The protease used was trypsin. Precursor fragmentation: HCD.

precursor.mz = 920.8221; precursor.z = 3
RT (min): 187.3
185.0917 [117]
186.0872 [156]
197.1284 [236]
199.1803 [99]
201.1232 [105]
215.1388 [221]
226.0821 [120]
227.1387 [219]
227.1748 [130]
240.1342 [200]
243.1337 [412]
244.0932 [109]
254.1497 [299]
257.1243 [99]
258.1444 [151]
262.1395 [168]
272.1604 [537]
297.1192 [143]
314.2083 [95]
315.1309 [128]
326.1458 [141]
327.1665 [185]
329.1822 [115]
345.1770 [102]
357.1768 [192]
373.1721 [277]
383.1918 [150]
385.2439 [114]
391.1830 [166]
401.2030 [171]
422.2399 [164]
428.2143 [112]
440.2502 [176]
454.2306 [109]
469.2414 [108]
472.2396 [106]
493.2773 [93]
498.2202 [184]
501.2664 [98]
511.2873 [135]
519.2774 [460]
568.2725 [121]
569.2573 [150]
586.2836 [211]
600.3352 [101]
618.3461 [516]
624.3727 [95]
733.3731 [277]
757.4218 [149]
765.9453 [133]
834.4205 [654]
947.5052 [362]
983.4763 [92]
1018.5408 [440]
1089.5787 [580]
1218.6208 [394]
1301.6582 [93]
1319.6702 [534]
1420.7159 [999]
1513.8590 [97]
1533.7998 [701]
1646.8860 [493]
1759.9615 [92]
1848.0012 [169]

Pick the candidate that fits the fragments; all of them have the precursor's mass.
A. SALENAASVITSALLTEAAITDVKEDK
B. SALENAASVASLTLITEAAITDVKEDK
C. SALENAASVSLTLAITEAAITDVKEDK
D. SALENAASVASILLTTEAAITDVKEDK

D

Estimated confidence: secure
Annotated peaks: int NA (186.0872) | int LT-18 (197.1284) | int IL-28 (199.1803) | int SI (201.1232) | int LT (215.1388) | int EN-18 (226.0821) | int IL (227.1748) | int KE-18 (240.1342) | int LE (243.1337) | int EN (244.0932) | b3-18 (254.1497) | int NAA (257.1243) | int KE (258.1444) | y2 (262.1395) | b3 (272.1604) | int ENA-18 (297.1192) | int SIL (314.2083) | int ENA (315.1309) | int AASV (329.1822) | int SVAS (345.1770) | int LEN (357.1768) | y3-18 (373.1721) | b4-18 (383.1918) | int ASIL (385.2439) | y3 (391.1830) | b4 (401.2030) | int ALEN (428.2143) | int DVKE (472.2396) | b5-17 (498.2202) | y4-18 (501.2664) | y4 (519.2774) | b6-18 (568.2725) | b6-17 (569.2573) | b6 (586.2836) | y5-18 (600.3352) | y5 (618.3461) | y6 (733.3731) | y7 (834.4205) | y8 (947.5052) | b11-18 (983.4763) | y9 (1018.5408) | y10 (1089.5787) | y11 (1218.6208) | y12-18 (1301.6582) | y12 (1319.6702) | y13 (1420.7159) | y14 (1533.7998) | y15 (1646.8860) | y16 (1759.9615)